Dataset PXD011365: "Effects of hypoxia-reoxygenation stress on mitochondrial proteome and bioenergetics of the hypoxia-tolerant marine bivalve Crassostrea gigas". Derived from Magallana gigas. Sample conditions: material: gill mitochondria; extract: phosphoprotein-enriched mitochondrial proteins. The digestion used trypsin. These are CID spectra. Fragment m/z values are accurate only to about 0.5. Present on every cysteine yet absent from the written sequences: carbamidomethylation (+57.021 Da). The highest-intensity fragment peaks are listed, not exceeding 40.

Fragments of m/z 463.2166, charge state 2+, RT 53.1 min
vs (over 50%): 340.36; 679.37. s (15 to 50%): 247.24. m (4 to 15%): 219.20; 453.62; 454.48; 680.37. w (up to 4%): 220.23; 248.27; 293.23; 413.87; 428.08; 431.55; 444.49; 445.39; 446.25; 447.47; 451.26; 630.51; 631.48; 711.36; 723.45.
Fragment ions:
y5	679.37
y5++	340.36
y6++	413.87
b2	247.24
a2	219.20
y5 isotope	680.37
Candidate: VFPMM(ox)ER
Estimated probability: 80%
Competing matches: VFPM(ox)MER (10%)
Positional isomers that this scan does not fully resolve.
Observed mass: 924.419 Da